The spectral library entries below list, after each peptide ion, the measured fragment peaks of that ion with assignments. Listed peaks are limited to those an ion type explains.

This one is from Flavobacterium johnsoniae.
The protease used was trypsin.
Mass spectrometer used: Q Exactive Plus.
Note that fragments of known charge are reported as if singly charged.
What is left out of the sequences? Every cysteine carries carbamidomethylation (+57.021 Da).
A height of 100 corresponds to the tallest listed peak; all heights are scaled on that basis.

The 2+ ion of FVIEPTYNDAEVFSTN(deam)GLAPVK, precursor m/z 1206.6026
169.134/3 PV-CO internal
171.114/2 GL internal
181.097/3 PT-H2O internal
185.165/2 VI-CO internal
197.128/2 PV internal
199.107/4 PT internal
213.161/3 VI internal
215.139/3 IE-CO internal
219.149/26 a2
243.134/15 IE internal
247.144/54 b2
343.234/40 y3
360.228/19 b3
376.185/4 EVF internal
414.271/12 y4
461.274/3 a4
476.213/3 PTYN internal
489.270/7 b4
527.351/1 y5
584.376/37 y6
591.242/13 PTYND internal
662.275/3 PTYNDA internal
699.404/19 y7
800.449/10 y8
887.481/28 y9
1034.551/44 y10
1133.626/31 y11
1262.654/19 y12
1279.592/1 b11
1333.703/20 y13
1448.724/12 y14
1562.766/30 y15
1725.825/6 y16
1826.877/3 y17
1905.916/11 y18-H2O
1923.929/100 y18
2052.975/2 y19
Est. probability: 0.99